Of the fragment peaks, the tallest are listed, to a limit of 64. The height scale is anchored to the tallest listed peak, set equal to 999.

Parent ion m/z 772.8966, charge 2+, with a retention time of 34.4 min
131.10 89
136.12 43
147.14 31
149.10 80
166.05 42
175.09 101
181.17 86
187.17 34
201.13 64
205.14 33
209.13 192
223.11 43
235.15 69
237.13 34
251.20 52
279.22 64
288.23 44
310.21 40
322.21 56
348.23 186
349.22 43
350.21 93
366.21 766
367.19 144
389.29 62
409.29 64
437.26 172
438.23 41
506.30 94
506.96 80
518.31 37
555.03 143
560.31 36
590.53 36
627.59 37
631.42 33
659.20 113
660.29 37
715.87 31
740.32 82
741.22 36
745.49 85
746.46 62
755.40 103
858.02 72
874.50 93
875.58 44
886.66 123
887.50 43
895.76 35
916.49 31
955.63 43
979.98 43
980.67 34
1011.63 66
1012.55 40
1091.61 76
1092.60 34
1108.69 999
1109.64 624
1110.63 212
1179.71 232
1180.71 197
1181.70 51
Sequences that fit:
* DIHAPHENLETLR: 99%
Modified residues: none
Molecular formula: C66H105N21O22
Theoretical neutral mass: 1543.7743 Da
Precursor error: +2.8 ppm
Backbone bonds with an ion: 11 of 12
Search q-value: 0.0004
Protein: ATP synthase, epsilon chain, putative (Tb06.30P15.500, Q586H1)
Species: Trypanosoma brucei
Neutral mass: 1543.779 Da
Order not fixed by the main ion series: D1-I2
Marked peaks: 1108.69 (y9); 366.21 (b3); 1109.64 (y9 13C); 1179.71 (y10); 1180.71 (y10 13C); 348.23 (b3-H2O); 437.26 (b4); 367.19 (b3 13C); 555.03 (y9++); 659.20 (y11++); 175.09 (y1); 506.30 (a5 or y8++); 874.50 (y7); 745.49 (y6); 1091.61 (y9-NH3); 1011.63 (y8); 409.29 (a4); 201.13 (a2); 389.29 (y3); 875.58 (y7 13C); 288.23 (y2); 438.23 (b4 13C); 1012.55 (y8 13C); 518.31 (y4); 590.53 (y10++); 1092.60 (y9-NH3 13C); 631.42 (y5)

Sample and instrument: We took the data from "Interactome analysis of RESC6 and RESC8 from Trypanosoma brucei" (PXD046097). Taxonomy: Trypanosoma brucei. Conditions of this sample: strain: procyclic form 29-13; material: mitochondrial extract; extract: streptavidin pulldown of biotinylated proteins; genotype: parental (no TurboID). Digestion protease: trypsin. Spectra were acquired by HCD fragmentation; the instrument was Orbitrap Fusion Lumos. MS2 resolution: low (0.5 m/z tolerance).